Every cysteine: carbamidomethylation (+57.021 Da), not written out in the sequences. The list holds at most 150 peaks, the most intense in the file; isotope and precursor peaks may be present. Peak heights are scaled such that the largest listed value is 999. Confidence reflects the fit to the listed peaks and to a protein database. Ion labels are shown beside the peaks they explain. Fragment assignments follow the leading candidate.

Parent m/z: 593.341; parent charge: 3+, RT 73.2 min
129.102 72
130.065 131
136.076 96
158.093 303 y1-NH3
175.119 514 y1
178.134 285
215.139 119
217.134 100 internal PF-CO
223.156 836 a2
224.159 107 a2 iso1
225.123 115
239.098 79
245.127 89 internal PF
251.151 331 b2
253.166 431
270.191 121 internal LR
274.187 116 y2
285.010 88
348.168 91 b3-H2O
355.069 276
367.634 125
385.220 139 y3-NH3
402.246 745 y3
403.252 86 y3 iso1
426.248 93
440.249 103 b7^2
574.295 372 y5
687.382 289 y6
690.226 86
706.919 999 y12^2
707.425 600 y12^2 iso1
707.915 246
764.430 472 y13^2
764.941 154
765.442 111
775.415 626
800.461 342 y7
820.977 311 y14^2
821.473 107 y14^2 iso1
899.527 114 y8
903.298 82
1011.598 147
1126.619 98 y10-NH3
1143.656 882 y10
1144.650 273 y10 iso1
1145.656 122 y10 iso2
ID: HLDLRPFVLIGDQVR
Certainty: 0.99
Alternative assignments: -
Elemental formula: C81H132N24O21
Theoretical neutral mass: 1776.9999 Da
Protein: Uncharacterized conserved protein, circularly permuted ATPgrasp superfamily (SAMN04488557_3098, A0A1I7NRK5)
Location: 423-437
Measured neutral mass: 1777.001 Da
Residues whose order the peaks leave open: L4-R5, P6-F7, G11-D12

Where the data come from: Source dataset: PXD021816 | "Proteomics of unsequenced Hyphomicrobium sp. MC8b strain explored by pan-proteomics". The sample is from Hyphomicrobium sp. MC8b. Recorded for this sample: strain: MC8b; material: cells; medium: mineral minimal medium; time: exponential phase; genome: PRJEB40967. The digesting enzyme was trypsin. The instrument in this experiment was Q Exactive HF.